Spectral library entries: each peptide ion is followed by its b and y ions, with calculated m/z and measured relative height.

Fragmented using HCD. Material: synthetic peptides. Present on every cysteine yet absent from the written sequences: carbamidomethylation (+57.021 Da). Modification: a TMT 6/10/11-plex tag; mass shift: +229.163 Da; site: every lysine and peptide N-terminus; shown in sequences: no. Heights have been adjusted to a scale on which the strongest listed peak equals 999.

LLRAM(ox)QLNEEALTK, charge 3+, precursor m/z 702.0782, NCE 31
295.707 [30] "y3^2+"
306.723 [70] "b3^2+"
342.242 [30] "b4^2+"
343.254 [220] "b1"
376.276 [559] "y1"
415.760 [80] "b5^2+"
456.338 [40] "b2"
477.323 [999] "y2"
479.789 [80] "b6^2+"
536.331 [160] "b7^2+"
590.407 [669] "y3"
593.352 [200] "b8^2+"
657.874 [400] "b9^2+"
661.445 [739] "y4"
722.395 [699] "b10^2+"
757.914 [639] "b11^2+"
790.487 [450] "y5"
814.456 [320] "b12^2+"
824.948 [30] "y12^2+"
864.979 [130] "b13^2+"
881.490 [110] "y13^2+"
919.530 [200] "y6"
958.571 [30] "b6"
1033.573 [230] "y7"
1071.655 [40] "b7"
1146.657 [40] "y8"
1185.698 [20] "b8"
1274.715 [20] "y9"
1314.740 [30] "b9"
1514.820 [30] "b11"

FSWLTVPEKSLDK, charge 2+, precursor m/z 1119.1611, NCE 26
376.276 [599] "y1"
377.239 [90] "b1"
464.271 [40] "b2"
491.303 [50] "y2"
650.350 [110] "b3"
763.434 [190] "b4"
864.482 [240] "b5"
874.013 [50] "b11^2+"
931.045 [120] "y12^2+"
931.527 [500] "b12^2+"
963.550 [789] "b6"
1048.677 [70] "y5"
1189.646 [80] "b8"
1274.772 [999] "y7"
1373.840 [140] "y8"
1474.888 [100] "y9"
1862.046 [180] "b12"

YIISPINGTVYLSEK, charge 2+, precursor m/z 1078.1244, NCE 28
376.276 [300] "y1"
393.234 [400] "b1"
505.318 [150] "y2"
506.318 [709] "b2"
592.350 [290] "y3"
619.402 [949] "b3"
705.434 [220] "y4"
706.434 [999] "b4"
725.411 [90] "y11^2+"
868.498 [290] "y5"
916.570 [170] "b6"
967.566 [90] "y6"
1030.613 [60] "b7"
1087.635 [60] "b8"
1125.635 [190] "y8"
1188.683 [40] "b9"
1239.678 [190] "y9"
1287.751 [100] "b10"
1352.762 [50] "y10"
1449.815 [699] "y11"
1450.814 [370] "b11"
1536.847 [440] "y12"
1563.898 [50] "b12"
1649.931 [240] "y13"
1650.930 [100] "b13"
1763.015 [70] "y14"

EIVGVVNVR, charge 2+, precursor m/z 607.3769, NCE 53
175.119 [669] "y1"
274.187 [100] "y2"
359.213 [999] "b1"
388.230 [40] "y3"
472.297 [440] "b2"
487.299 [30] "y4"
571.365 [210] "b3"
628.387 [559] "b4"
643.389 [40] "y6"
727.455 [100] "b5"
742.457 [20] "y7"
826.524 [10] "b6"
855.541 [20] "y8"

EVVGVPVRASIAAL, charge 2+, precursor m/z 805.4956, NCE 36
132.102 [130] "y1"
203.139 [70] "y2"
359.213 [919] "b1"
458.281 [639] "b2"
533.335 [140] "b8^2+"
557.350 [340] "b3"
568.853 [80] "b9^2+"
612.369 [170] "b10^2+"
614.371 [440] "b4"
668.911 [220] "b11^2+"
704.430 [410] "b12^2+"
713.440 [999] "b5"
739.948 [390] "b13^2+"
897.552 [450] "y9"
909.561 [110] "b7"
996.620 [70] "y10"
1053.641 [400] "y11"
1152.710 [410] "y12"
1251.778 [360] "y13"

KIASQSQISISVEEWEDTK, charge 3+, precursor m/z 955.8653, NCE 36
294.218 [20] "b1^2+"
350.760 [30] "b2^2+"
376.276 [410] "y1"
386.278 [40] "b3^2+"
429.794 [50] "b4^2+"
477.323 [529] "y2"
493.824 [130] "b5^2+"
537.340 [230] "b6^2+"
592.350 [420] "y3"
601.369 [999] "b7^2+"
657.911 [490] "b8^2+"
700.512 [30] "b2"
701.427 [619] "b9^2+"
721.393 [310] "y4"
757.969 [50] "b10^2+"
771.549 [60] "b3"
801.485 [150] "b11^2+"
907.472 [320] "y5"
915.540 [90] "b13^2+"
980.062 [30] "b14^2+"
986.640 [70] "b5"
1036.515 [180] "y6"
1073.672 [90] "b6"
1165.557 [290] "y7"
1201.730 [140] "b7"
1264.626 [120] "y8"
1314.815 [60] "b8"
1351.658 [250] "y9"
1401.847 [60] "b9"
1464.742 [40] "y10"
1551.774 [90] "y11"
1601.963 [30] "b11"

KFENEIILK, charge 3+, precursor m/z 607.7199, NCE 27
294.218 [50] "b1^2+"
367.752 [50] "b2^2+"
376.276 [230] "y1"
432.273 [290] "b3^2+"
489.295 [110] "b4^2+"
489.360 [380] "y2"
553.816 [779] "b5^2+"
602.444 [330] "y3"
610.358 [999] "b6^2+"
666.900 [629] "b7^2+"
715.528 [170] "y4"
723.442 [150] "b8^2+"
844.570 [50] "y5"
958.613 [50] "y6"

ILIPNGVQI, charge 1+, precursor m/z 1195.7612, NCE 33
260.160 [40] "y2"
343.254 [290] "b1"
456.338 [999] "b2"
569.422 [989] "b3"
627.346 [270] "y6"
666.475 [10] "b4"
740.430 [30] "y7"
780.518 [40] "b5"
837.540 [70] "b6"
936.608 [70] "b7"
1064.667 [40] "b8"

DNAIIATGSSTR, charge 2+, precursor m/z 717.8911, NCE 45
175.119 [569] "y1"
276.167 [100] "y2"
345.197 [519] "b1"
363.199 [60] "y3"
450.231 [50] "y4"
459.240 [559] "b2"
507.252 [90] "y5"
530.277 [999] "b3"
608.300 [80] "y6"
643.361 [829] "b4"
679.337 [130] "y7"
756.445 [240] "b5"
792.421 [120] "y8"
827.482 [90] "b6"
905.505 [50] "y9"
928.530 [20] "b7"
976.542 [40] "y10"
1072.584 [20] "b9"
1090.585 [150] "y11"
1260.663 [20] "b11"

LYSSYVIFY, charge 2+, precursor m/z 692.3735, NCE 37
182.081 [110] "y1"
329.150 [150] "y2"
343.254 [120] "b1"
506.318 [50] "b2"
593.350 [60] "b3"
680.382 [450] "b4"
843.445 [999] "b5"
942.513 [809] "b6"
1055.597 [110] "b7"

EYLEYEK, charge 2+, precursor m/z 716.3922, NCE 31
359.213 [969] "b1"
376.276 [689] "y1"
505.318 [300] "y2"
522.276 [669] "b2"
635.360 [649] "b3"
668.382 [919] "y3"
764.403 [999] "b4"
797.424 [729] "y4"
910.508 [569] "y5"
927.466 [360] "b5"
1056.509 [529] "b6"
1073.572 [859] "y6"

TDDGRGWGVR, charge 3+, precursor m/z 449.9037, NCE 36
175.119 [320] "y1"
331.209 [200] "y3"
387.701 [40] "b5^2+"
394.220 [999] "y7^2+"
446.245 [250] "b2"
451.733 [240] "y8^2+"
509.251 [60] "b7^2+"
517.288 [80] "y4"
537.762 [190] "b8^2+"
561.272 [470] "b3"
574.310 [320] "y5"
618.293 [50] "b4"